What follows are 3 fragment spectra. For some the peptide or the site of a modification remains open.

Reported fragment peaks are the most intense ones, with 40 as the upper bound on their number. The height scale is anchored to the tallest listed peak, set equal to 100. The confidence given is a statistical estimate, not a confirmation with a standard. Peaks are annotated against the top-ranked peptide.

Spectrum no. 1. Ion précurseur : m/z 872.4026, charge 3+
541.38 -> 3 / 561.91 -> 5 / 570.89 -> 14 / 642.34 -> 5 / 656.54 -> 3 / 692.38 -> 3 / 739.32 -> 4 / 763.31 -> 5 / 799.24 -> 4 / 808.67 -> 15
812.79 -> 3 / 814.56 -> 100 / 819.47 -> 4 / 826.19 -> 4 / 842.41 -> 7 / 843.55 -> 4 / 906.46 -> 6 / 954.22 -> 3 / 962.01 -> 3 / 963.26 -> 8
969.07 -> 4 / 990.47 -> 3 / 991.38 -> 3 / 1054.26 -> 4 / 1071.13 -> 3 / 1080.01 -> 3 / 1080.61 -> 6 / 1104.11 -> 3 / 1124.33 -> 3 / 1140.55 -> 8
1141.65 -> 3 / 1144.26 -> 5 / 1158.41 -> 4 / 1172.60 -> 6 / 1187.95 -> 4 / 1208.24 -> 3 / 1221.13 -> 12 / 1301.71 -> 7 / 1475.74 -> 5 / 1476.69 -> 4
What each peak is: 819.47 is y7, 906.46 is y8, 1140.55 is y10, 1080.01 is y19 2+, 1144.26 is y21 2+, 1172.60 is y22 2+, 1475.74 is b15, 570.89 is y10 2+ or b17 3+, 808.67 is y23-H2O 3+ or b24-H2O 3+, 814.56 is y23 3+ or b24 3+, 963.26 is y17 2+ or b19 2+, 1221.13 is y23 2+ or b24 2+, 1141.65 is y10 isotope, 1476.69 is b15 isotope
Ranking:
- SSPGGASFYHWGAAVPHSQGDALC[Carbamidomethyl]R (prob. 90%)
Molecular formula: C114H163N35O35S
Precursor error: +3.4 ppm
Bond coverage: 6 of 24
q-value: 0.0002
Observed mass: 2614.186 Da

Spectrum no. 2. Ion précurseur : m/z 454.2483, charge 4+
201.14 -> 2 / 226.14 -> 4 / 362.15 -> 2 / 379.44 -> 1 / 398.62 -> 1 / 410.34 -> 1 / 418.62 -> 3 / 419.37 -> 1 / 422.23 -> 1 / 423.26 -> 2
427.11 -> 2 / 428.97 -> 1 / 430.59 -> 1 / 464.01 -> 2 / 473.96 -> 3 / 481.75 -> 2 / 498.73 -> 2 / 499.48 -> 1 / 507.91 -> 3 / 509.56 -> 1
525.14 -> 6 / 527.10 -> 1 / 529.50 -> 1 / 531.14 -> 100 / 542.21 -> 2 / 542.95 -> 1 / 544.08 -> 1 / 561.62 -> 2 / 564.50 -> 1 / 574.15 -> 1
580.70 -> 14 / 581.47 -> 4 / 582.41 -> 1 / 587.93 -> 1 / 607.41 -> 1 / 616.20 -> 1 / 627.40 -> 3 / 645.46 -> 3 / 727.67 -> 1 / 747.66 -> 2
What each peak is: 531.14 is y4 or y9 2+, 580.70 is y10 2+ or y15-H2O 3+
Ranking:
- GLRQQAVMAISQELNR (prob. 80%)
Observed mass: 1812.964 Da

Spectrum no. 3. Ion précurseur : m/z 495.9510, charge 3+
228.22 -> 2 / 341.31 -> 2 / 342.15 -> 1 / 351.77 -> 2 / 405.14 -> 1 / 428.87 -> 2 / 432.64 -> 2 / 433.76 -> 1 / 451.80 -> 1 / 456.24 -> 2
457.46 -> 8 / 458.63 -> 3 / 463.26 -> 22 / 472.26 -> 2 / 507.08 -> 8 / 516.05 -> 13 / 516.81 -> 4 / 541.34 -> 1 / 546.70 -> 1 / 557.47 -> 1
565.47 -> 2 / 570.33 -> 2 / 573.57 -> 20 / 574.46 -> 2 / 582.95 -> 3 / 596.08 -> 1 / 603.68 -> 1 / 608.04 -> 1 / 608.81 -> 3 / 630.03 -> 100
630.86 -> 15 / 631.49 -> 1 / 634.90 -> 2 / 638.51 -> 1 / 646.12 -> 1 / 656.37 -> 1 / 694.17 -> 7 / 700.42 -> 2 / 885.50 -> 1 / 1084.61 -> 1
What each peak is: 351.77 is y5 2+, 516.05 is y8 2+, 630.03 is y10 2+, 694.17 is y11 2+, 463.26 is y11 3+, 341.31 is b3, 456.24 is b4, 573.57 is y9 2+ or y4
Ranking:
- VKIDQTVEELRR (prob. 90%)
Molecular formula: C63H112N20O21
Precursor error: +0.1 ppm
Bond coverage: 5 of 11
Observed mass: 1484.831 Da

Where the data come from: Species of origin: Homo sapiens. Sample details: material: blood plasma, immunodepleted of 14 abundant proteins. Proteins were digested with trypsin. The spectra come from LTQ Orbitrap Elite, and fragmentation was by CID. Low-resolution MS/MS; allow 0.5 m/z on fragment masses.